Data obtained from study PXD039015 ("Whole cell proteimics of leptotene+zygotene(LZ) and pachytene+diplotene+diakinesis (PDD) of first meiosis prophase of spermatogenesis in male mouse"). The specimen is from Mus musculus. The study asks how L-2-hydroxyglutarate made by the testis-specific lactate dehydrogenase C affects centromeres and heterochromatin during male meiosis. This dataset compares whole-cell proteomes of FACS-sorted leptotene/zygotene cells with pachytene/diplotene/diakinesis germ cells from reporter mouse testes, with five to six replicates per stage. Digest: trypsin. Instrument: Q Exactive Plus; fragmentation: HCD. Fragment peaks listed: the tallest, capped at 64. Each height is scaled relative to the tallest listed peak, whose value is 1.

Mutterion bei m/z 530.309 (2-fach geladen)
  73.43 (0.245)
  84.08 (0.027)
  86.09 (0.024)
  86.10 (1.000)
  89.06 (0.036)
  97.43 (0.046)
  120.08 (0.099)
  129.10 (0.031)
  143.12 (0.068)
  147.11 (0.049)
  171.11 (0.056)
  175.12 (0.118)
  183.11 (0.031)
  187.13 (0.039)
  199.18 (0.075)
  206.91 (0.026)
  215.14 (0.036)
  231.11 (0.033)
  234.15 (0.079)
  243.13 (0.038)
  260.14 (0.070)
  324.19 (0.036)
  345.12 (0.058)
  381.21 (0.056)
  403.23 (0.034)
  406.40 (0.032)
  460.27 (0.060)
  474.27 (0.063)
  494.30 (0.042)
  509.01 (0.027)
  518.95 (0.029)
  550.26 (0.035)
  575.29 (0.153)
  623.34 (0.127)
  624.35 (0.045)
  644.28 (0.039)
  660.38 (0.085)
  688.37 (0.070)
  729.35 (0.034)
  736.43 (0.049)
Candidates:
- (pyro)-QVLLEIFSK: high
PTMs: cyclisation to pyroglutamate on the N-terminus
Chemical formula: C51H82N10O14
Calculated monoisotopic mass: 1058.6012 Da
Bonds covered: 6 of 8
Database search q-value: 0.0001
Protein: DNA-directed RNA polymerase III subunit RPC5 (Polr3e, Q9CZT4)
Position in protein: 653-661
Ions assigned:
86.10 immonium L/I
623.34 y5
120.08 immonium F
234.15 y2
381.21 y3
736.43 y6
147.11 y1
494.30 y4
243.13 internal LE
215.14 internal LE-CO
324.19 b3
129.10 y1-H2O
183.11 a2
84.08 immonium K-NH3